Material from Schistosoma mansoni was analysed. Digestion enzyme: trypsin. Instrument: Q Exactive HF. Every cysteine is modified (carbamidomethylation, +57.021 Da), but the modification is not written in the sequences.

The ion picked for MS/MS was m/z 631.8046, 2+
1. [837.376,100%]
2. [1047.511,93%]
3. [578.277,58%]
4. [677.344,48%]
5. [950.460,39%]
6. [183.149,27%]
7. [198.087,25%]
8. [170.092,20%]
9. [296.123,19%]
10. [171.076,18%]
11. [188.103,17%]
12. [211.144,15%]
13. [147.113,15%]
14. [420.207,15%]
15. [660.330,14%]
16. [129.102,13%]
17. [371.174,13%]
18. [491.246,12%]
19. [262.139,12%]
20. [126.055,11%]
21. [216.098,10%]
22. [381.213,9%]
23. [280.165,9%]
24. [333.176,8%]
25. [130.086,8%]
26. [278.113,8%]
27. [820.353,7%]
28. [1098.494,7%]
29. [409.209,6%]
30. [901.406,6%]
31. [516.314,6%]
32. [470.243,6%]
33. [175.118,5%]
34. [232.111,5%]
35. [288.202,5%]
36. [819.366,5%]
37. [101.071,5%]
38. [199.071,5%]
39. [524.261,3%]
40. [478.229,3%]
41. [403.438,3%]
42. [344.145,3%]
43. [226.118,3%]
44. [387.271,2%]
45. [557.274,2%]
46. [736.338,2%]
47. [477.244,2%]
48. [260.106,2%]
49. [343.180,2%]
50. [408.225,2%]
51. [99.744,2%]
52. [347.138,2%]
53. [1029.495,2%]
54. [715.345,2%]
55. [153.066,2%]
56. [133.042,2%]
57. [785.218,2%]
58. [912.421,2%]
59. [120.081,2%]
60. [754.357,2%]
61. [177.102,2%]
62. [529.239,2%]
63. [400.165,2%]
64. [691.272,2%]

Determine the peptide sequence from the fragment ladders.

For precursor m/z 631.8046 and charge 2+: neutral mass 1261.595 Da.

Start at 19.018 (water plus a proton) and follow the y series from the C-terminus:
y1 147.113: +128.095 = K
y2 262.139: +115.026 = D
y3 333.176: +71.037 = A
y4 420.207: +87.031 = S
y5 491.246: +71.039 = A
y6 578.277: +87.031 = S
y7 677.344: +99.067 = V
y8 837.376: +160.032 = C(+57.02)
y9 950.460: +113.084 = L/I
y10 1047.511: +97.051 = P
From the final y ion to the full peptide (MH+): 215.09 = a gap (could be N + T, or Q + S, in either order)

Together the steps give [215.09 Da]PLCVSASADK, with each open stretch written as its mass. L stands for leucine or isoleucine, which have the same mass.

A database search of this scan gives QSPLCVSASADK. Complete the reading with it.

Gap 215.09 -> QS (215.091)
The whole peptide comes to 1261.597 Da, against 1261.595 measured.

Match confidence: 0.99
Fragment ions: 147.11: y1, 262.14: y2, 333.18: y3, 420.21: y4, 491.25: y5, 578.28: y6, 677.34: y7, 837.38: y8, 950.46: y9, 1047.51: y10, 524.26: y10++, 216.10: b2, 129.10: y1-H2O, 130.09: y1-NH3, 819.37: y8-H2O, 820.35: y8-NH3, 1029.50: y10-H2O, 198.09: b2-H2O, 199.07: b2-NH3, 296.12: b3-NH3, 408.23: b4-H2O, 409.21: b4-NH3, 754.36: b7-H2O, 912.42: b9-H2O, 1098.49: b11-H2O, 101.07: a1, 188.10: a2, 183.15: internal-PL-CO, 211.14: internal-PL, 232.11: internal-CV-CO, 260.11: internal-CV, 347.14: internal-CVS, 371.17: internal-PLC, 470.24: internal-PLCV, 557.27: internal-PLCVS, 133.04: C(cam) immonium